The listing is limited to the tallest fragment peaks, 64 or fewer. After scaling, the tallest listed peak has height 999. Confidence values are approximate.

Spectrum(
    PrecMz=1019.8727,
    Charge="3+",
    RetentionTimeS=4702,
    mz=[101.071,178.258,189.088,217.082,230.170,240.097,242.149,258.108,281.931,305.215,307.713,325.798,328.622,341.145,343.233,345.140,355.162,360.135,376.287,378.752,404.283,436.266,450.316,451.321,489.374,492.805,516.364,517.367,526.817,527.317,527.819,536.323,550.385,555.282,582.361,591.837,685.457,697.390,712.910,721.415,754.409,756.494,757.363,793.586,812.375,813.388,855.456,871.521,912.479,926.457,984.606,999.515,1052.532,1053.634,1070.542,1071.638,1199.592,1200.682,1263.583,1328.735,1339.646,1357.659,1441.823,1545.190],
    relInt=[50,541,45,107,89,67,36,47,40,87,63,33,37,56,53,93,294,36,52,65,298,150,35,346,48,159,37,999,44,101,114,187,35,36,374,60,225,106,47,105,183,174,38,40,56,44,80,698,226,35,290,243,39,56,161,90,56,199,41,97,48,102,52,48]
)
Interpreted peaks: 101.071 (immonium Q), 189.088 (int. ST), 217.082 (int. SE), 240.097 (int. EQ-H2O), 242.149 (int. QI), 258.108 (int. EQ), 305.215 (cleaved tag), 345.140 (int. SEQ), 355.162 (int. PAAD), 376.287 (a1), 404.283 (b1), 451.321 (y1), 489.374 (a2), 517.367 (b2), 582.361 (y2), 685.457 (b4), 697.390 (y3), 754.409 (y4), 756.494 (b5), 855.456 (y5), 871.521 (b6), 912.479 (y6), 984.606 (b7), 999.515 (y7), 1052.532 (y8-H2O), 1053.634 (b8-H2O), 1070.542 (y8), 1071.638 (b8), 1199.592 (y9), 1200.682 (b9), 1328.735 (b10), 1339.646 (y11-H2O), 1357.659 (y11), 1441.823 (b11)
Best hit: (+304.21)-VIPAADLSEQISTAGTEASGTGN(+0.98)MK(+304.21) (prob. 0.99)
Modifications: a TMTpro tag on the N-terminus, deamidation on N23 and a TMTpro tag on K25
Elemental formula: C117[13C]14H219N29[15N]4O47S
Calculated monoisotopic mass: 3056.5833 Da
Mass error: +4.2 ppm
Bond coverage: 20 of 24
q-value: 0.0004
Precursor neutral mass: 3056.596 Da

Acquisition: The sample material stems from Mus musculus. Peptides were produced with trypsin as the protease. Setup: Orbitrap Fusion Lumos, HCD.